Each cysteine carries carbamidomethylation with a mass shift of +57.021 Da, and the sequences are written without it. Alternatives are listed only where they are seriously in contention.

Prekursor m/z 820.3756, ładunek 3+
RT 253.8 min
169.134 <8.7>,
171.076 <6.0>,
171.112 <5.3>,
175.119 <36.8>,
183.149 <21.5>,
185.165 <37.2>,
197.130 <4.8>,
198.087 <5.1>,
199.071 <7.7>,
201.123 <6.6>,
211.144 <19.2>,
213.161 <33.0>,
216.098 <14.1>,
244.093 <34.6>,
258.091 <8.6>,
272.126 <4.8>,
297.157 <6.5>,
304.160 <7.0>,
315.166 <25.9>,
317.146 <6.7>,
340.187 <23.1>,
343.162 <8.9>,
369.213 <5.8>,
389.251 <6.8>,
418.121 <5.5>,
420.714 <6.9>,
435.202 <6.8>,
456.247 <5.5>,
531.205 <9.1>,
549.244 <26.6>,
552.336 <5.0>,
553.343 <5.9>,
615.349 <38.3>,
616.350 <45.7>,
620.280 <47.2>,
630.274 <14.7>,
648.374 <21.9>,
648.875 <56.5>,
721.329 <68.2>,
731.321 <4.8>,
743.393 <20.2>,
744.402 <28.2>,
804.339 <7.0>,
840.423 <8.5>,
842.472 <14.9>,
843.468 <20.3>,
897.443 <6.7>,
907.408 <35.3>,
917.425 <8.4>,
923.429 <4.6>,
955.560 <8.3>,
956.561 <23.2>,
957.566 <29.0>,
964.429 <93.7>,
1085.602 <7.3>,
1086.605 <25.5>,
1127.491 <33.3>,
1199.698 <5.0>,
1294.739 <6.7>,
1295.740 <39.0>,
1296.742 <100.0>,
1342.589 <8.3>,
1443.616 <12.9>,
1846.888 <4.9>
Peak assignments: {"y1": 175.119, "a2": 185.165, "b2": 213.161, "internal SSP": 272.126, "y2": 304.160, "internal TSQ": 317.146, "b4-18": 369.213, "internal PCC": 418.121, "y3": 435.202, "internal PCCI": 531.205, "y4": 549.244, "y5": 620.280, "internal PCCIV": 630.274, "y6": 721.329, "internal PCCIVT": 731.321, "b7": 804.339, "y7": 907.408, "b8": 917.425, "y8": 964.429, "y9": 1127.491, "y11": 1342.589, "y12": 1443.616}
Best match: LVSSPCCIVTSQYGWTANMER
ID confidence: near certain
Mods: only the fixed ones | Elemental formula: C104H163N29O34S3 | Source protein: Hsp90 (TRIADDRAFT_57068, B3S0J1) | Position in protein: 584-604 | Order not shown by the fragments: L1-V2, S3-C7, S11-Q12

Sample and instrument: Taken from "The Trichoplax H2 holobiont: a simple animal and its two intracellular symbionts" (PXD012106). Taxonomy: Trichoplax sp. H2. Sample conditions: material: whole animals. The proteins underwent trypsin digestion. Run on Q Exactive, fragmented with HCD.